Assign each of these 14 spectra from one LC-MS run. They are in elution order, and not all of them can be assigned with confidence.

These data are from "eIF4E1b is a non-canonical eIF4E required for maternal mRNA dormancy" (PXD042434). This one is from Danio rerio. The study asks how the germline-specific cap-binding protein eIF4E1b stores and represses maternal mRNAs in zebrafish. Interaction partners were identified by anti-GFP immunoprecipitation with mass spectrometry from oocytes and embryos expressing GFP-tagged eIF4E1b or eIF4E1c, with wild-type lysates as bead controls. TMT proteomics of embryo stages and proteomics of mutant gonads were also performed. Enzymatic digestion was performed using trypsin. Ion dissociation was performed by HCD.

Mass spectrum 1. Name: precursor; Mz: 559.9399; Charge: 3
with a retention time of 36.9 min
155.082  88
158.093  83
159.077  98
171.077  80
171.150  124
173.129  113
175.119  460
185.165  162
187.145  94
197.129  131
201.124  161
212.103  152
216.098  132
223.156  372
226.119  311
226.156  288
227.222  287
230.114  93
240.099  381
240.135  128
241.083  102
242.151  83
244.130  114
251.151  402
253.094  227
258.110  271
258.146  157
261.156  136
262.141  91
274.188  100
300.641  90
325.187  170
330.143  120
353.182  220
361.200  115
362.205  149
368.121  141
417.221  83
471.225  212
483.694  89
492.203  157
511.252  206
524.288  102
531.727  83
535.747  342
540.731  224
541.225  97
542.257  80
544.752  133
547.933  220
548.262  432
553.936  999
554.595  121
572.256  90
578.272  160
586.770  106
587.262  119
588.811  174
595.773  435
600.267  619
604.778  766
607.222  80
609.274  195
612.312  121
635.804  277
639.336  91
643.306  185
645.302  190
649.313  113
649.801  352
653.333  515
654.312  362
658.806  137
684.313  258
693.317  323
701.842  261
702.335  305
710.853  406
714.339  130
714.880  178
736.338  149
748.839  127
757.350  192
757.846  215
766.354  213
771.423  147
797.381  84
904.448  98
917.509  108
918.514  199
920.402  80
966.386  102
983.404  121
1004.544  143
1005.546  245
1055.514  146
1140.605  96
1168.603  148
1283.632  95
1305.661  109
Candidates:
- EQIVPKPEEEVSQK with a calcium ion in place of two protons (+37.947 Da) (unlocalised) (high)
Source protein: Large ribosomal subunit protein uL22 (rpl17, Q7T1K0)
Explained peaks:
- y3, 362.205
- y8, 983.404
- y8(2+), 492.203
- y10(2+), 604.778
- y11(2+), 654.312
- y12(2+), 710.853
- b2, 258.110
- b9(2+), 544.752
- b10(2+), 609.274
- b11(2+), 658.806
- b13(2+), 766.354
- y2-NH3, 258.146
- y8-NH3(2+), 483.694
- y10-H2O(2+), 595.773
- y11-H2O(2+), 645.302
- b2-H2O, 240.099
- b2-NH3, 241.083
- b3-H2O, 353.182
- b8-H2O(2+), 471.225
- b9-H2O(2+), 535.747
- b10-H2O(2+), 600.267
- b11-H2O(2+), 649.801
- b12-H2O(2+), 693.317
- b13-H2O(2+), 757.350
- b13-NH3(2+), 757.846
- a2, 230.114
- precursor-H2O(3+), 553.936
- VP internal, 197.129
- SQ internal, 216.098
- PK internal, 226.156
- QI internal, 242.151

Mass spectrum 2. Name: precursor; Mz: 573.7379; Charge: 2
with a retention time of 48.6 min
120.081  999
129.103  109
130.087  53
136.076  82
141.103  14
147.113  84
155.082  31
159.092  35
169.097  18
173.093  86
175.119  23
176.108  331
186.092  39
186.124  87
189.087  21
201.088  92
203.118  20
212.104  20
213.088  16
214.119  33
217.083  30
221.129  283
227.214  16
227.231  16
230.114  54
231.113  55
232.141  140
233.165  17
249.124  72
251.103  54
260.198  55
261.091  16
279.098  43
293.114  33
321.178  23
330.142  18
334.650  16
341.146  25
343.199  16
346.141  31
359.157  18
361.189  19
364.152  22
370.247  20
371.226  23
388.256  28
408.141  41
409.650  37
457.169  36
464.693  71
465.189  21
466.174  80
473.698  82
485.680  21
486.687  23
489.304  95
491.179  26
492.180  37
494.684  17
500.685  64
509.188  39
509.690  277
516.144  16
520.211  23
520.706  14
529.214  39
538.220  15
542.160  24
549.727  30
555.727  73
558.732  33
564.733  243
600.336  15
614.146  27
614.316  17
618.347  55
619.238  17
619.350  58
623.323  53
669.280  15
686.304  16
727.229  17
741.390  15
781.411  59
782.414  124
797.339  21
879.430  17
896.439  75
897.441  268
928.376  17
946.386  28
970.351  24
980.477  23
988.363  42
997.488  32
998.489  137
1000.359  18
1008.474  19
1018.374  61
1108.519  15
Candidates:
- AEMEDLVSSK, carrying a calcium ion in place of two protons (+37.947 Da) at an undetermined site (moderate)
Explained peaks:
- y1, 147.113
- y3, 321.178
- y6, 686.304
- y8, 946.386
- y8(2+), 473.698
- y9(2+), 538.220
- b2, 201.088
- b5, 614.146
- b6, 727.229
- b9, 1000.359
- y1-H2O, 129.103
- y1-NH3, 130.087
- y6-NH3, 669.280
- y6-H2O(2+), 334.650
- y7-H2O, 797.339
- y8-H2O, 928.376
- y8-H2O(2+), 464.693
- y8-NH3(2+), 465.189
- y9-H2O(2+), 529.214
- a2, 173.093
- precursor-H2O(2+), 564.733

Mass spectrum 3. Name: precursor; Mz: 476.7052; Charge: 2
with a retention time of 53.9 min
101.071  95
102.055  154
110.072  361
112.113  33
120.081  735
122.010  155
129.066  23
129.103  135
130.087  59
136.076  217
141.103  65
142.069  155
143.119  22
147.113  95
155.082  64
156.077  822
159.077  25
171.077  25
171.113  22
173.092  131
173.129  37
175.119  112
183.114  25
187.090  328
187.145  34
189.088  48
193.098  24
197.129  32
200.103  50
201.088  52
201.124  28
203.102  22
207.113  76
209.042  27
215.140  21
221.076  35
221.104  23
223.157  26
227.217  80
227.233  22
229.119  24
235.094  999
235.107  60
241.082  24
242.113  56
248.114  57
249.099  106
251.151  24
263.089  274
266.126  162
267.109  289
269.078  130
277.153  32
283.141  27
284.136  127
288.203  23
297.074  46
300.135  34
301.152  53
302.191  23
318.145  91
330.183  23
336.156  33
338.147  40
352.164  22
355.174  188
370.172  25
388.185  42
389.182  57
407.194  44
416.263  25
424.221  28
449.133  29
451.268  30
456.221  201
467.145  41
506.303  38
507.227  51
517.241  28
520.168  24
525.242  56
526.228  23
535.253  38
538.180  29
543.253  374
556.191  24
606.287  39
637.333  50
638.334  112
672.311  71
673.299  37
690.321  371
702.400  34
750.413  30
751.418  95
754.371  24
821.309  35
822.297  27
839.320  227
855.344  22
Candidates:
- LC[+45.9877]FSTAQH (high)
Explained peaks:
- y1, 156.077
- y2, 284.136
- y3, 355.174
- y4, 456.221
- y5, 543.253
- y6, 690.321
- y7, 839.320
- b2, 263.089
- y2-H2O, 266.126
- y2-NH3, 267.109
- y3-NH3, 338.147
- y5-H2O, 525.242
- y5-NH3, 526.228
- y6-H2O, 672.311
- y6-NH3, 673.299
- y7-H2O, 821.309
- y7-NH3, 822.297
- a2, 235.094
- TA-H2O internal, 155.082
- ST-H2O internal, 171.077
- TA internal, 173.092
- ST internal, 189.088
- AQ internal, 200.103
- FS-CO internal, 207.113
- FS internal, 235.107
- C[+45.9877]F-CO internal, 269.078
- TAQ-H2O internal, 283.141
- C[+45.9877]F internal, 297.074
- TAQ internal, 301.152
- FST-H2O internal, 318.145
- FST internal, 336.156
- STAQ internal, 388.185
- FSTA internal, 407.194
- Imm-Q, 101.071
- Imm-H, 110.072
- Imm-F, 120.081

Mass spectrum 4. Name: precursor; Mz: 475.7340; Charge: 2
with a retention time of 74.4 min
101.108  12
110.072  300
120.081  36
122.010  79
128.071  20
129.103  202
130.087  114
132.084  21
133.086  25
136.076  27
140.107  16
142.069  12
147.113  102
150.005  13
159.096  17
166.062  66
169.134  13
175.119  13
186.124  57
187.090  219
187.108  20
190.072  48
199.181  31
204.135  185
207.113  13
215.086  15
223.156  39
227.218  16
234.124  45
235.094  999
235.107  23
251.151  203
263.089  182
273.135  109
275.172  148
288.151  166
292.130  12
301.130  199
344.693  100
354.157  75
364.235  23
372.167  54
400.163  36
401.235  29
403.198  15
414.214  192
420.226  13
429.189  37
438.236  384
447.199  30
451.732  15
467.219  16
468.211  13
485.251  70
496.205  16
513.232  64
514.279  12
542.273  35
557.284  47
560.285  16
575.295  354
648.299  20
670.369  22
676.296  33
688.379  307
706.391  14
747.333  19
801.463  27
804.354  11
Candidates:
- C[+45.9877]IIHYAGK (high)
Explained peaks:
- y1, 147.113
- y2, 204.135
- y3, 275.172
- y4, 438.236
- y5, 575.295
- y5(2+), 288.151
- y6, 688.379
- y6(2+), 344.693
- y7, 801.463
- y7(2+), 401.235
- b2, 263.089
- b4, 513.232
- b5, 676.296
- b6, 747.333
- b7, 804.354
- y1-H2O, 129.103
- y1-NH3, 130.087
- y2-H2O, 186.124
- y2-NH3, 187.108
- y4-H2O, 420.226
- a1, 122.010
- a2, 235.094
- a5, 648.299
- precursor-NH3(2+), 467.219
- YA-CO internal, 207.113
- IH-CO internal, 223.156
- YA internal, 235.107
- IH internal, 251.151
- HY-CO internal, 273.135
- YAG internal, 292.130
- HY internal, 301.130
- IIH internal, 364.235
- HYA internal, 372.167
- IHY internal, 414.214
- HYAG internal, 429.189
- IHYA internal, 485.251
- Imm-K, 101.108
- Imm-H, 110.072
- Imm-Y, 136.076

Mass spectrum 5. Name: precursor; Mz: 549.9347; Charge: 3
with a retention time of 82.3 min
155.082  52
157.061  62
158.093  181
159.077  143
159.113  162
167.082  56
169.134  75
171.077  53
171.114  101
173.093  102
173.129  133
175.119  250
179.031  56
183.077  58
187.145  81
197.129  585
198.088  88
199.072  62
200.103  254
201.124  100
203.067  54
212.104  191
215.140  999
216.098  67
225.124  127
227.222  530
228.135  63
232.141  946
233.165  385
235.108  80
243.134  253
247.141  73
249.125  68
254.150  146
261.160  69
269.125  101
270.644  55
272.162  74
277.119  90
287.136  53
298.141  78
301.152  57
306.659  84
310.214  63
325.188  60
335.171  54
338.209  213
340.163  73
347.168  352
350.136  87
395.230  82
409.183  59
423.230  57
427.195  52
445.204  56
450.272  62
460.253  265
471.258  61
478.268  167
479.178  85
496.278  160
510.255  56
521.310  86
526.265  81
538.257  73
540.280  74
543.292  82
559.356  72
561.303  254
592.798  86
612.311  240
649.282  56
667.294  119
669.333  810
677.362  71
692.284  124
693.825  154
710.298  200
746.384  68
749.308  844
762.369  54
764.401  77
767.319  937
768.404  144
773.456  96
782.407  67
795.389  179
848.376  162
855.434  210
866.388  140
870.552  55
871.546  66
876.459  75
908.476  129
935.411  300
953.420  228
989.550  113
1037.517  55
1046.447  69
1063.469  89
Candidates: unassigned

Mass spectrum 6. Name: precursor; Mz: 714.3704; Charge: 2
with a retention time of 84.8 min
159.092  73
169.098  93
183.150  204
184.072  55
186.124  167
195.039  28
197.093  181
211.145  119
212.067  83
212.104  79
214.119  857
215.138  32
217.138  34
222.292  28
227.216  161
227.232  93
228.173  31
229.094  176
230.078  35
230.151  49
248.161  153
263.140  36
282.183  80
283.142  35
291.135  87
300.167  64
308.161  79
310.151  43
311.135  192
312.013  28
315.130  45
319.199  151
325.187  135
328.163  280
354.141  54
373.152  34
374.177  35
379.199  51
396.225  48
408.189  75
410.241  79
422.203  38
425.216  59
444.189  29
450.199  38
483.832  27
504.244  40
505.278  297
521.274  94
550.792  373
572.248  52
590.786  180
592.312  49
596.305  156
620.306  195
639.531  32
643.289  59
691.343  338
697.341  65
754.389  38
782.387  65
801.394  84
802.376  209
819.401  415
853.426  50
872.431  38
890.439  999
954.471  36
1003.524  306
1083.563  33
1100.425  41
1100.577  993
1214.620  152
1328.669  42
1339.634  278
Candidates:
- VNNPLAQADWATK (very high)
Source protein: Myosin-9 isoform X1 (myh9b, A0AC58J082) | Cleavage: one end was not made by the enzyme | Order not shown by the fragments: T12-K13
Explained peaks:
- y2, 248.161
- y3, 319.199
- y4, 505.278
- y5, 620.306
- y6, 691.343
- y7, 819.401
- y8, 890.439
- y9, 1003.524
- y10, 1100.577
- y10(2+), 550.792
- y11, 1214.620
- y12, 1328.669
- b2, 214.119
- b3, 328.163
- b4, 425.216
- y2-H2O, 230.151
- y7-H2O, 801.394
- y7-NH3, 802.376
- y8-H2O, 872.431
- b2-NH3, 197.093
- b3-H2O, 310.151
- b3-NH3, 311.135
- b4-NH3, 408.189
- b5-NH3, 521.274
- b6-NH3, 592.312
- a2, 186.124
- a3, 300.167
- PL-CO internal, 183.150
- PL internal, 211.145
- NP internal, 212.104
- NN internal, 229.094
- PLA internal, 282.183
- QAD internal, 315.130
- NPL internal, 325.187
- ADW internal, 373.152
- NPLA internal, 396.225
- PLAQ internal, 410.241
- ADWA internal, 444.189
- PLAQAD internal, 596.305
- Imm-W, 159.092

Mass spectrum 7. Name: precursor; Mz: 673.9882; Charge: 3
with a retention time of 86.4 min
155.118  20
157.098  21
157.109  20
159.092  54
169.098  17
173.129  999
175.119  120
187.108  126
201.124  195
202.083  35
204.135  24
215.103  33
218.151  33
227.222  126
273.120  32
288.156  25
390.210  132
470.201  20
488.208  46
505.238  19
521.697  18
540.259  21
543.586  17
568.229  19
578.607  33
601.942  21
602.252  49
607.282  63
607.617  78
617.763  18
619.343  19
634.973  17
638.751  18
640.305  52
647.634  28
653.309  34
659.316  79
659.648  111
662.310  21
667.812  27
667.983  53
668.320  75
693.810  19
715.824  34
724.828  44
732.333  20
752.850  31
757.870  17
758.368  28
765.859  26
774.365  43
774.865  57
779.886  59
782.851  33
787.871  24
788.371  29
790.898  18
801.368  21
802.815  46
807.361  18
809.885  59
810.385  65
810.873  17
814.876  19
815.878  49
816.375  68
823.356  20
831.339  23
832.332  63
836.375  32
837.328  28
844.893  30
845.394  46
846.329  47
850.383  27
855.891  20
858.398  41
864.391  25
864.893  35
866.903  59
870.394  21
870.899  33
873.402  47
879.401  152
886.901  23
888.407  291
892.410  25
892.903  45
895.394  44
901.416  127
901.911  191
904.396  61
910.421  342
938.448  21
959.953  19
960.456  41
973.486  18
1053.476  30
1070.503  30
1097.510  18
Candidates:
- TVSNAVITVPAYFNDSQR, carrying a calcium ion in place of two protons (+37.947 Da) at an undetermined site (high)
Explained peaks:
- y1, 175.119
- y3, 390.210
- y9(2+), 568.229
- y10(2+), 617.763
- y12(2+), 724.828
- y13(2+), 774.365
- y14(2+), 809.885
- y15(2+), 866.903
- y16(2+), 910.421
- y16(3+), 607.282
- y17(2+), 959.953
- y17(3+), 640.305
- b2, 201.124
- b3, 288.156
- y1-H2O, 157.109
- y12-H2O(2+), 715.824
- y14-NH3(2+), 801.368
- y15-NH3(2+), 858.398
- y16-H2O(2+), 901.416
- y16-NH3(2+), 901.911
- a2, 173.129
- precursor-H2O(3+), 667.983
- PA internal, 169.098
- VS internal, 187.108
- SN internal, 202.083
- SNA internal, 273.120
- y16(3+) iso1, 607.617
- precursor-H2O(3+) iso1, 668.320
- y13(2+) iso1, 774.865
- y14(2+) iso1, 810.385
- y17(2+) iso1, 960.456

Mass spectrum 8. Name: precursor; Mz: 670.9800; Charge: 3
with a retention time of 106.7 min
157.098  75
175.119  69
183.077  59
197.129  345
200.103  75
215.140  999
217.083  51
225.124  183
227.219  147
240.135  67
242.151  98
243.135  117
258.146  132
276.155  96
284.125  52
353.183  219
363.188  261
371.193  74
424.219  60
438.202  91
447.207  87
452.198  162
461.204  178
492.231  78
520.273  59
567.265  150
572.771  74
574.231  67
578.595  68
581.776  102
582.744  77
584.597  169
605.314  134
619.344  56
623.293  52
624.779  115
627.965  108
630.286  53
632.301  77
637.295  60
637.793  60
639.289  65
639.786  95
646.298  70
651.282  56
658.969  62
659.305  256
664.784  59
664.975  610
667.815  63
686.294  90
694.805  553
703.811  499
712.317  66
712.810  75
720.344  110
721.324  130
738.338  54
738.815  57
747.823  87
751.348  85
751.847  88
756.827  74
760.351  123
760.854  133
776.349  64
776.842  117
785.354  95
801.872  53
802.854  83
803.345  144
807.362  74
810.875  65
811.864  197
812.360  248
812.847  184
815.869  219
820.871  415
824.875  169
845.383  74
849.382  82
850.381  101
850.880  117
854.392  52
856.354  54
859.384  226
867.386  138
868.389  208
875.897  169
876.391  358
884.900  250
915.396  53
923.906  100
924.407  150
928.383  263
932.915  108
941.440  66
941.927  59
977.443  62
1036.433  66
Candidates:
- ELQAQLAELQEDLESEK with a calcium ion in place of two protons (+37.947 Da) (unlocalised) (high)
Source protein: Myosin-10 isoform X1 (myh10, A0A8M3BA62)
Explained peaks:
- y2, 276.155
- y3, 363.188
- y4, 492.231
- y5, 605.314
- y6, 720.344
- y7, 849.382
- y8, 977.443
- y11(2+), 664.784
- y12(2+), 721.324
- y13(2+), 785.354
- y14(2+), 820.871
- y15(2+), 884.900
- y16(2+), 941.440
- y16(3+), 627.965
- b2, 243.135
- b3, 371.193
- y2-H2O, 258.146
- y12-H2O(2+), 712.317
- y12-NH3(2+), 712.810
- y13-H2O(2+), 776.349
- y13-NH3(2+), 776.842
- y14-H2O(2+), 811.864
- y14-NH3(2+), 812.360
- y15-H2O(2+), 875.897
- y15-NH3(2+), 876.391
- b2-H2O, 225.124
- b3-H2O, 353.183
- b4-H2O, 424.219
- a2, 215.140
- precursor-H2O(3+), 664.975
- QA internal, 200.103
- ES internal, 217.083
- LQ internal, 242.151

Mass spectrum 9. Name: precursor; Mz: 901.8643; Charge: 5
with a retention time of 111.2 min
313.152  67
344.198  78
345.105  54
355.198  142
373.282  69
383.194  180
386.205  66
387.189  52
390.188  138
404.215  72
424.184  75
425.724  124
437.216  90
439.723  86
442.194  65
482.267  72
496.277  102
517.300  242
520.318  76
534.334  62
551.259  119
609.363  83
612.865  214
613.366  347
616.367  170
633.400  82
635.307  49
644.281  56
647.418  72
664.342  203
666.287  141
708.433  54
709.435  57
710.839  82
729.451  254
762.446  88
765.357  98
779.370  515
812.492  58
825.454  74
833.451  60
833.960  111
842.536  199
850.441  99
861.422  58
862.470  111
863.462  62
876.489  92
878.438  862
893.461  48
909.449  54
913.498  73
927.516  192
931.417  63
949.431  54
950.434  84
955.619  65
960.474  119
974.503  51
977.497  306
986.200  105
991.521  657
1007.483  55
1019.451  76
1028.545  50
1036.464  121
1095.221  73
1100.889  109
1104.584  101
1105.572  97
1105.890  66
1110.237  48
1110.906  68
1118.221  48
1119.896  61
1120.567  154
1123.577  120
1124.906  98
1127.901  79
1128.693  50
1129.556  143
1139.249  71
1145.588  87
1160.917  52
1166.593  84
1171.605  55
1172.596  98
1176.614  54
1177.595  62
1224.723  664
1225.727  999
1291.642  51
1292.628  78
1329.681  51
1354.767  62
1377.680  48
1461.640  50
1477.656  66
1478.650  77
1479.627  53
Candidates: no confident match

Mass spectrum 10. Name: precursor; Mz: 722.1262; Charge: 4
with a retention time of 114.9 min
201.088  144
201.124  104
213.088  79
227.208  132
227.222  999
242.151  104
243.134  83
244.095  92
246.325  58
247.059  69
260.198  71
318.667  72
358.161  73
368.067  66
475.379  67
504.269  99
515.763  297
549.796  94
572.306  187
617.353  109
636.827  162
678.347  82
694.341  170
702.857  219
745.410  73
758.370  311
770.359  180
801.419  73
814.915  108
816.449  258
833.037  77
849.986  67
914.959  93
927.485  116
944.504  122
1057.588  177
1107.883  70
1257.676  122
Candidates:
- RKLDAETTDLQ(deam)DQIAELQAQIDELK (very high)
Source protein: Myosin-10 isoform X1 (myh10, A0A8M3BA62) | Order not shown by the fragments: R1-D9, A15-E16, D22-E23, L24-K25
Explained peaks:
- y2, 260.198
- y4, 504.269
- y5, 617.353
- y6, 745.410
- y7, 816.449
- y8, 944.504
- y9, 1057.588
- y11, 1257.676
- b9(2+), 515.763
- b10(2+), 572.306
- b11(2+), 636.827
- b12(2+), 694.341
- b13(2+), 758.370
- b14(2+), 814.915
- b16(2+), 914.959
- y8-NH3, 927.485
- AE internal, 201.088
- QI internal, 242.151
- LQ(deam) internal, 243.134
- DQ internal, 244.095
- DLQ(deam) internal, 358.161

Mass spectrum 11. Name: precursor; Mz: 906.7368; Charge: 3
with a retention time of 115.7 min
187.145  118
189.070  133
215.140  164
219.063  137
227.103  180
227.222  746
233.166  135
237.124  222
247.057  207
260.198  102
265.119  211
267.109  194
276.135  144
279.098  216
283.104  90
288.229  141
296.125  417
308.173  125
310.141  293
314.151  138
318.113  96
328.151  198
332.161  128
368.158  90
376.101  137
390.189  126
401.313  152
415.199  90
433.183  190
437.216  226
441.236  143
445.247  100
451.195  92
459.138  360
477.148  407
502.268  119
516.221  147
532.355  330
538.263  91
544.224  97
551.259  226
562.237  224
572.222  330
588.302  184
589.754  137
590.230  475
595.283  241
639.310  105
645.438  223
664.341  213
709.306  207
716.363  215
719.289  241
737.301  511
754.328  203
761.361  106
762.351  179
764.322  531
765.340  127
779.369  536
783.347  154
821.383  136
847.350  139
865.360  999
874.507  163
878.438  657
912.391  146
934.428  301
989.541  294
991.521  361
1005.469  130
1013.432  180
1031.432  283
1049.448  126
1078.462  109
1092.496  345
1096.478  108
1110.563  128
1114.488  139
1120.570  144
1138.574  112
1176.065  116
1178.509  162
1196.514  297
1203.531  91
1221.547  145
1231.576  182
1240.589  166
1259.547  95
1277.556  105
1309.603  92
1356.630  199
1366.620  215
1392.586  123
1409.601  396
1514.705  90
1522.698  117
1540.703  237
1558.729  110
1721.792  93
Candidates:
- C[+45.9877]PETLFQPSFIGMESAGIHETTYN (high)
Explained peaks:
- y2, 296.125
- y6, 764.322
- y8, 934.428
- y9, 1005.469
- y10, 1092.496
- y11, 1221.547
- y13, 1409.601
- y14, 1522.698
- b2, 247.057
- b3, 376.101
- b4, 477.148
- b5, 590.230
- b6, 737.301
- b7, 865.360
- b9, 1049.448
- b10, 1196.514
- b11, 1309.603
- b12, 1366.620
- y2-NH3, 279.098
- y11-H2O, 1203.531
- y13-NH3, 1392.586
- b4-H2O, 459.138
- b5-H2O, 572.222
- b6-H2O, 719.289
- b7-H2O, 847.350
- b9-H2O, 1031.432
- b10-H2O, 1178.509
- a2, 219.063
- a5, 562.237
- a6, 709.306
- GIH internal, 308.173
- PET-H2O internal, 310.141
- PSF-H2O internal, 314.151
- GME internal, 318.113
- PET internal, 328.151
- PSF internal, 332.161
- HET internal, 368.158
- GIHE internal, 437.216
- PETL internal, 441.236
- PSFI internal, 445.247
- PSFIG internal, 502.268
- PETLF internal, 588.302
- PETLFQ internal, 716.363

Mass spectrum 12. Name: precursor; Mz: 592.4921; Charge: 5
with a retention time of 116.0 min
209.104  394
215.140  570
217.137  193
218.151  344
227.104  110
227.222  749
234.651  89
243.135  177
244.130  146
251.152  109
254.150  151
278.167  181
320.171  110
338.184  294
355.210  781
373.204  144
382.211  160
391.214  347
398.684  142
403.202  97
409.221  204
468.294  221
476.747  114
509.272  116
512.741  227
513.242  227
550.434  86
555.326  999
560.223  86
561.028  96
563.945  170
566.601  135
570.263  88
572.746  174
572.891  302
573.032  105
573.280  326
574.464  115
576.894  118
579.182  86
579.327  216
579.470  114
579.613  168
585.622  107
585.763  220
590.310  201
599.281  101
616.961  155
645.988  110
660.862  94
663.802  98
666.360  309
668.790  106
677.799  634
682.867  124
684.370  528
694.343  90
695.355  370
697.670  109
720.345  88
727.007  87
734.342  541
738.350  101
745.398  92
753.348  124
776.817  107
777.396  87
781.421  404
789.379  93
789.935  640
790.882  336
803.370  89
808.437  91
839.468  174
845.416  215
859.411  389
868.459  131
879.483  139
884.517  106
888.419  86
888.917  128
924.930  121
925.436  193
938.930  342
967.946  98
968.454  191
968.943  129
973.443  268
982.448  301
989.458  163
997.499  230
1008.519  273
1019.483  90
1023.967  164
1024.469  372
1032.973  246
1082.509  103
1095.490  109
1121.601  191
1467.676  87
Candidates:
- ITGMLLEIDNSELLHMLESPESLHAK with a calcium ion in place of two protons (+37.947 Da) (unlocalised) (high)
Source protein: Polyadenylate-binding protein 1-like isoform X1 (pabpc1l, A0AC58G6B4)
Explained peaks:
- y2, 218.151
- y3, 355.210
- y4, 468.294
- y4(2+), 234.651
- y5, 555.326
- y5(2+), 278.167
- y6, 684.370
- y7, 781.421
- y7(2+), 391.214
- y8, 868.459
- y9, 997.499
- b2, 215.140
- b4, 403.202
- b9, 1024.469
- b13, 1467.676
- b15(2+), 859.411
- b16(2+), 924.930
- y3-NH3, 338.184
- y6-H2O, 666.360
- y7-H2O(2+), 382.211
- b3-H2O, 254.150
- SLHA internal, 409.221
- b16(2+) iso1, 925.436

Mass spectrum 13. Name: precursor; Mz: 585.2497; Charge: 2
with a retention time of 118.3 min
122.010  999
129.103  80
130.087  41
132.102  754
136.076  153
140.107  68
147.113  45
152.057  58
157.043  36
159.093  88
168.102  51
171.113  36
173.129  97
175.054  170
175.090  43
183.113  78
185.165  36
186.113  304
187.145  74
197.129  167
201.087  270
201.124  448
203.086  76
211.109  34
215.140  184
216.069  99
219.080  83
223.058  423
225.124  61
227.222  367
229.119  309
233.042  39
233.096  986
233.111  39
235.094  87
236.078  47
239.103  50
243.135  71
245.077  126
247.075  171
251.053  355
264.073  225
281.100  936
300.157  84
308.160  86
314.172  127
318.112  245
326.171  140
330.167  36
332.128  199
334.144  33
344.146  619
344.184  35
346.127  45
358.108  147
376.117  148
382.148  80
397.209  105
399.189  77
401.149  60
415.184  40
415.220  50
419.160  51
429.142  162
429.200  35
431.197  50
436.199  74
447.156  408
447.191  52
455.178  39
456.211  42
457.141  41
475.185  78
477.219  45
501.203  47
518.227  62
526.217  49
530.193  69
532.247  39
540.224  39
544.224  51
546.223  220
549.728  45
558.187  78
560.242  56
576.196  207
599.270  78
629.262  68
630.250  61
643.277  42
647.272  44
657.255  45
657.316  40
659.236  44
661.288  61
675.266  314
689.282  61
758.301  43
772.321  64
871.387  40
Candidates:
- VEDMAELTC[+45.9877]L (high)
Explained peaks:
- y1, 132.102
- y2, 281.100
- y3, 382.148
- b2, 229.119
- b3, 344.146
- b4, 475.185
- b5, 546.223
- b6, 675.266
- y4-H2O, 477.219
- b2-H2O, 211.109
- b6-H2O, 657.255
- b8-H2O, 871.387
- a2, 201.124
- a4, 447.191
- a5, 518.227
- a6, 647.272
- AEL internal, 314.172
- DMA internal, 318.112
- ELT-H2O internal, 326.171
- MAE internal, 332.128
- ELT internal, 344.184
- EDM-H2O internal, 358.108
- EDM internal, 376.117
- AELT internal, 415.220
- EDMA internal, 447.156

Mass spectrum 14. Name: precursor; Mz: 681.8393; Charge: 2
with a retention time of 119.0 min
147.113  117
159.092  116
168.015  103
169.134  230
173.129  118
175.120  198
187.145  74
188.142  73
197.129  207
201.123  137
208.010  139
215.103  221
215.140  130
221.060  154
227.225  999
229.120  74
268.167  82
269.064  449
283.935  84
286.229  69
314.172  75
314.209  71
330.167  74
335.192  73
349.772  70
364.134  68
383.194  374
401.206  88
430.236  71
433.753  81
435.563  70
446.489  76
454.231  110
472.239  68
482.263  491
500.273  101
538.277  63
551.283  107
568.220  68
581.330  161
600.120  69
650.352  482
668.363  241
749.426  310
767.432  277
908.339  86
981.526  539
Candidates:
- VPVADVSVVDLTC[+45.9877] (high)
Source protein: Glyceraldehyde-3-phosphate dehydrogenase 2 (gapdh-2, Q5MJ86)
Explained peaks:
- y1, 168.015
- y2, 269.064
- b2, 197.129
- b5, 482.263
- b6, 581.330
- b7, 668.363
- b8, 767.432
- b10, 981.526
- y3-H2O, 364.134
- b7-H2O, 650.352
- b8-H2O, 749.426
- a2, 169.134
- LT-CO internal, 187.145
- DL-CO internal, 201.123
- DV internal, 215.103
- LT internal, 215.140
- DL internal, 229.120
- PVA internal, 268.167
- VVD internal, 314.172
- DLT internal, 330.167
- PVAD internal, 383.194
- DVSV internal, 401.206